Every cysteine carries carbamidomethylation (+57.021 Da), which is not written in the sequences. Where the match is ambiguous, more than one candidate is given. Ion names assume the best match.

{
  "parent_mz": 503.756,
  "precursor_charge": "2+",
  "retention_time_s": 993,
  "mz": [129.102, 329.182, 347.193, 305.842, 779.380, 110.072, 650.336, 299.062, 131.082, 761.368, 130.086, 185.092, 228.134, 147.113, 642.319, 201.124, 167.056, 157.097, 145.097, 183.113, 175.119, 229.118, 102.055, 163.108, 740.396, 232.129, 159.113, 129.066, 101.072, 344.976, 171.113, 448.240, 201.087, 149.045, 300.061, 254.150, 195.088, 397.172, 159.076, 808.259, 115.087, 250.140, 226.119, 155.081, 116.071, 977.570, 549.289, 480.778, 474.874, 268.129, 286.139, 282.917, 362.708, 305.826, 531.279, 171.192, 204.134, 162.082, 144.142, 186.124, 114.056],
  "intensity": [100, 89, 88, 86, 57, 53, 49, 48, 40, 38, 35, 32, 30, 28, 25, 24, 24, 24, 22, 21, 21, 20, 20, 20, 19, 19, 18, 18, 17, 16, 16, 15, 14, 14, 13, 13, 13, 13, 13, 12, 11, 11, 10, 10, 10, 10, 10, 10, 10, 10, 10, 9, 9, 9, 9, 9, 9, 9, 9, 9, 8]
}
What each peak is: a2 = 101.072; E immonium = 102.055; b2 = 129.066; y1-H2O = 129.102; y1-NH3 = 130.086; y1 = 147.113; b3 = 228.134; int. GVE-H2O = 268.129; int. GVE = 286.139; y3-H2O = 329.182; y3 = 347.193; y4 = 448.240; y5-H2O = 531.279; y5 = 549.289; y6 = 650.336; y7-H2O = 761.368; y7 = 779.380
Assignment: AGVETTTP(+15.99)SK
Assignment confidence: 0.50

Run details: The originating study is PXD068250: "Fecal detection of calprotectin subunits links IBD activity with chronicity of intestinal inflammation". The sample originates from Homo sapiens. The digest was prepared with trypsin. Instrument: Orbitrap Eclipse, HCD.